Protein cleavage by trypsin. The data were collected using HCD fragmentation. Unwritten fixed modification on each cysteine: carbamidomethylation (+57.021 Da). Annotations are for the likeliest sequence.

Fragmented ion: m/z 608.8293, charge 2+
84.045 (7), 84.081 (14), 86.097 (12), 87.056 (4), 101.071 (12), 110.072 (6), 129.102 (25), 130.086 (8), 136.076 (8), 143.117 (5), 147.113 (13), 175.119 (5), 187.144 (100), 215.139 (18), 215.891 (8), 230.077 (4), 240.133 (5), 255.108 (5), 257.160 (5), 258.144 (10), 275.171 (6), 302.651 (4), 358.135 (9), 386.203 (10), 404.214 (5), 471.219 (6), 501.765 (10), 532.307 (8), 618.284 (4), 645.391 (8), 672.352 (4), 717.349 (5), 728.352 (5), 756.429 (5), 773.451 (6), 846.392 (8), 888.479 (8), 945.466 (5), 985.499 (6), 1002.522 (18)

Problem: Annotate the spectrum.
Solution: {"y1": 147.11, "y2": 275.17, "y3": 404.21, "y4": 532.31, "y5": 645.39, "y6": 773.45, "y7": 888.48, "y8": 1002.52, "y8^2": 501.77, "b2": 215.14, "y1-H2O": 129.10, "y1-NH3": 130.09, "y2-H2O": 257.16, "y2-NH3": 258.14, "y3-H2O": 386.20, "y6-NH3": 756.43, "y8-NH3": 985.50, "a2": 187.14, "internal-ND": 230.08, "internal-NDQ": 358.14, "internal-LNDQ": 471.22, "immonium E-H2O": 84.05, "immonium K-NH3": 84.08, "immonium L/I": 86.10, "immonium N": 87.06, "immonium Q": 101.07}

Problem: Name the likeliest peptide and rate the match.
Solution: TLNDQLKEQK
Chance of being right: 99%
Alternative assignments: n/a

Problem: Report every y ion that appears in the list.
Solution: y1, y2, y3, y4, y5, y6, y7 and y8.

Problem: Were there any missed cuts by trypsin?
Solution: 1, C-terminal to K7.